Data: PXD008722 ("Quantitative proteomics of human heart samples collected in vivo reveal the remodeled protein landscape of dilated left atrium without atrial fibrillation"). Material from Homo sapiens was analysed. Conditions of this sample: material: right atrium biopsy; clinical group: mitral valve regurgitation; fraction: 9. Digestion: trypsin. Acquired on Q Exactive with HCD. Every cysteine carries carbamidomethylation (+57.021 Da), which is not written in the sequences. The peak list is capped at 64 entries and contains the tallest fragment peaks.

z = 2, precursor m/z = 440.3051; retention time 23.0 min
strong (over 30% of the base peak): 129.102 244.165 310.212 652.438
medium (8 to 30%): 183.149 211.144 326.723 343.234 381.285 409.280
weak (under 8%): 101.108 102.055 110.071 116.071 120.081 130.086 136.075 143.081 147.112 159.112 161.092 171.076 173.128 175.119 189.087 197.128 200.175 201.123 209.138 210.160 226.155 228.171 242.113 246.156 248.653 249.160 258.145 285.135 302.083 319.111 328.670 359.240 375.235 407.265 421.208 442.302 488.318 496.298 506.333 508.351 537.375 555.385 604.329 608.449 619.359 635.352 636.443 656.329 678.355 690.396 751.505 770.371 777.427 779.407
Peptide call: KVPLVVPK (99%)
Calculated monoisotopic mass: 878.5953 Da
Error: +0.4 ppm
Matched intensity: 75%
Protein match: Titin (TTN, Q8WZ42)
Position in protein: 11660-11667
Explained peaks:
m/z 101.108: a1
m/z 129.102: y1-H2O
m/z 130.086: y1-NH3
m/z 147.112: y1
m/z 197.128: int. VP
m/z 200.175: a2
m/z 210.160: b2-H2O
m/z 211.144: b2-NH3
m/z 226.155: y2-H2O
m/z 228.171: b2
m/z 244.165: y2
m/z 310.212: b6-NH3(2+)
m/z 326.723: y6(2+)
m/z 343.234: y3
m/z 409.280: int. VPLV
m/z 442.302: y4
m/z 506.333: int. PLVVP
m/z 537.375: b5
m/z 555.385: y5
m/z 608.449: a6
m/z 636.443: b6
m/z 652.438: y6
m/z 751.505: y7